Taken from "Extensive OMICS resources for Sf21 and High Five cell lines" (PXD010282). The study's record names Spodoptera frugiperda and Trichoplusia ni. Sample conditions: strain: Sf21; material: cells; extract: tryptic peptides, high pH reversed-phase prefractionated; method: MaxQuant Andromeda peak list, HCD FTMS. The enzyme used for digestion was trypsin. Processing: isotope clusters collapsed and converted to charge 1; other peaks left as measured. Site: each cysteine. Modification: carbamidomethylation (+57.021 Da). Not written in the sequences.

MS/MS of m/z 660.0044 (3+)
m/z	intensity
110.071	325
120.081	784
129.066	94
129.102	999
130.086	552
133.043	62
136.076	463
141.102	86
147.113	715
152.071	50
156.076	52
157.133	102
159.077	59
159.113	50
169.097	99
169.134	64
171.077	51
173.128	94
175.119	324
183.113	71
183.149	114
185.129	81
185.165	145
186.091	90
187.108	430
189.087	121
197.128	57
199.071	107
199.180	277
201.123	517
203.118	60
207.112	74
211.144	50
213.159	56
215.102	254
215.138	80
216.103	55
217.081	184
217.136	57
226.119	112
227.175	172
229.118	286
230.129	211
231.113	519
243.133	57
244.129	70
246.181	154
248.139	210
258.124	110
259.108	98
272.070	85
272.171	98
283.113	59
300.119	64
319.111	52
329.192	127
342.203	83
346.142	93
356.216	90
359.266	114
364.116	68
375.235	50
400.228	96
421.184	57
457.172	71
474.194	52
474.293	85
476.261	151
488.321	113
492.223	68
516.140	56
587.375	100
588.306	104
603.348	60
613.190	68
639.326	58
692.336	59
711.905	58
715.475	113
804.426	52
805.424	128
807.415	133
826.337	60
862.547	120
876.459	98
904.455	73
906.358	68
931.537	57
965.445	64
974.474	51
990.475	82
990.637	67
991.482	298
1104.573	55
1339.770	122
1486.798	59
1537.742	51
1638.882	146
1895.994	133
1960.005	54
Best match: QFSEM[Oxidation]YADKFKIDLVK 0.99
Modifications: oxidation on M5
Formula: C91H140N20O27S
Precursor mass error: -0.2 ppm
Intensity explained: 37%
Cleavages seen: 10 of 15
Residues the ladder does not order: Q1-E4, Y6-D8
Fragment annotation:
y1+	147.11
y2+	246.18
y3+	359.27
y4+	474.29
y5+	587.38
y6+	715.48
y7+	862.55
y8+	990.64
y11+	1339.77
y12+	1486.80
y1-H2O+	129.10
y1-NH3+	130.09
y14-CH4SO+	1638.88
b2-H2O+	258.12
b2-NH3+	259.11
b3-NH3+	346.14
b4-H2O+	474.19
a2+	248.14
int(IDL)	342.20
int(SEM[Oxidation])	364.12
imm. F	120.08
imm. Y	136.08